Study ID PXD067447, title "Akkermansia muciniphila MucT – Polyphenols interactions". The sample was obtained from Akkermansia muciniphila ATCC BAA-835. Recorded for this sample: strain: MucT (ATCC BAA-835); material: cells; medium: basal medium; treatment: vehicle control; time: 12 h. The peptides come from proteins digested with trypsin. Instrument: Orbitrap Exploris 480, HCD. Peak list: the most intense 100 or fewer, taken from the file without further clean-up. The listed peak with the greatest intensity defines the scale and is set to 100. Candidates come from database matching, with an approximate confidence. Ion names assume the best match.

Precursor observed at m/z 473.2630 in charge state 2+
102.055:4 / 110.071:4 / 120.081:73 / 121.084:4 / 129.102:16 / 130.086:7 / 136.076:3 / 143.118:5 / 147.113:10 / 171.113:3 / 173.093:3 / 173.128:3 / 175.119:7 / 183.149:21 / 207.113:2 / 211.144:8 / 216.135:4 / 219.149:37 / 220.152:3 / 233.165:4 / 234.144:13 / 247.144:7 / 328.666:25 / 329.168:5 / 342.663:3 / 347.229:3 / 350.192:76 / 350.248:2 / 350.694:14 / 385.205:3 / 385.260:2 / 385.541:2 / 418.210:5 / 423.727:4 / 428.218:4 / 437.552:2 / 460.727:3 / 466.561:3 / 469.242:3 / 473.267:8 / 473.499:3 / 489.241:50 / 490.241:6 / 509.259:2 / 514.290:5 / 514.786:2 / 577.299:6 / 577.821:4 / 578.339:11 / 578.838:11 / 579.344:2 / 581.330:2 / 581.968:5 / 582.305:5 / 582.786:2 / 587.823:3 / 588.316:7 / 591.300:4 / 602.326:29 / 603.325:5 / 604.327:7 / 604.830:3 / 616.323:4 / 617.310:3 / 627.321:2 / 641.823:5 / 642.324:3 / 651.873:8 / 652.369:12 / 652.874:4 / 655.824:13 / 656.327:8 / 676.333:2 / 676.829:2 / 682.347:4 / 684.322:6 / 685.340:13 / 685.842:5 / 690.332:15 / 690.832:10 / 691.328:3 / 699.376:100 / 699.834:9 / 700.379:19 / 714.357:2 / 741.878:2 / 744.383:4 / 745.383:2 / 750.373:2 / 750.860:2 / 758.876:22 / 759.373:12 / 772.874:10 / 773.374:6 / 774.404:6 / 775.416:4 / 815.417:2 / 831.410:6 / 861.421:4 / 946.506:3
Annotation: 175.119 (y1), 489.241 (y4), 602.326 (y5), 699.376 (y6), 350.192 (y6^2), 423.727 (y7^2), 247.144 (b2), 682.347 (y6-17), 219.149 (a2), 183.149 (internal-PI-28), 211.144 (internal-PI), 102.055 (imm(E)), 120.081 (imm(F)), 121.084 (imm(F) iso1), 220.152 (a2 iso1), 350.694 (y6^2 iso1), 490.241 (y4 iso1), 603.325 (y5 iso1), 700.379 (y6 iso1)
Proposed peptide: VFPIANER
Certainty: 99%
Formula: C43H68N12O12 | Error: +3.7 ppm | Bonds covered: 5 of 7 | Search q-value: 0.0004